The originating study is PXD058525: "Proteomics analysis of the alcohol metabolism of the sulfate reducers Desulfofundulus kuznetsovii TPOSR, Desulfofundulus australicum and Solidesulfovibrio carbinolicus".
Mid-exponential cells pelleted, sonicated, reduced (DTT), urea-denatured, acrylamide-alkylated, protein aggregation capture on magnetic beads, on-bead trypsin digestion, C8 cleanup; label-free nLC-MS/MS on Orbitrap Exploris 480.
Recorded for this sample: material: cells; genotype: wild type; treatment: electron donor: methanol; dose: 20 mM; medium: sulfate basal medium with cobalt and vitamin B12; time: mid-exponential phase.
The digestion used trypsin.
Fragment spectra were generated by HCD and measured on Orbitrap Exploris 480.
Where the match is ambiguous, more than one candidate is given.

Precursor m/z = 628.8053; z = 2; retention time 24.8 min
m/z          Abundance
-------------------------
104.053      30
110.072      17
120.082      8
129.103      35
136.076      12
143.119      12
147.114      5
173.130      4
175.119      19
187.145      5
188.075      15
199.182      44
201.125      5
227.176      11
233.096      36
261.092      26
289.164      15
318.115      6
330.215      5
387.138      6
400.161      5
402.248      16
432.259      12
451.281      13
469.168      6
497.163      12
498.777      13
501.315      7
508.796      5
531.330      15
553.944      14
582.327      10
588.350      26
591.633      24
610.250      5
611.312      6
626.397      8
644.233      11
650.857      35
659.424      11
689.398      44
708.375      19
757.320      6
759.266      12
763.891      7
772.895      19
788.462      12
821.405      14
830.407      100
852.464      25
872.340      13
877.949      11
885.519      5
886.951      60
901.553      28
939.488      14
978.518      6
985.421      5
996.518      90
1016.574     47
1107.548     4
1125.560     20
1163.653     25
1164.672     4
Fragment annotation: y1 +R = 175.119, y3 +GG = 289.164, y4 +L = 402.248, y5 +V = 501.315, y6 +S = 588.350, y7 +T = 689.398, y8 +Y = 852.464, y9 +S = 939.488, y10 +G = 996.518, y11 +E = 1125.560, b2 +ME = 261.092, b3 +G = 318.115, y11-H2O = 1107.548, b4-H2O = 387.138, a2 = 233.096, Imm-M = 104.053, Imm-Y = 136.076
Assignment: MEGSYTSVLGGR
Assignment confidence: near certain, 99%
Close rivals: none close
Mods: none; Elemental formula: C52H85N15O19S; Error: +7.4 ppm; Explained intensity: 34%; Bond coverage: 10 of 11; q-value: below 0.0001; Source protein: histidine kinase (C3Y92_03230, A0A4P6HIF2); Neutral mass: 1255.596 Da; Stretches of unproven order: none
Probable second peptide in the scan: ILDEDHFDLEKVKER (3+, m/z 629.33): b2 = 227.176, y3 = 432.259, y4 = 531.330, y5 = 659.424, y6 = 788.462, y7 = 901.553, y8 = 1016.574, y9 = 1163.653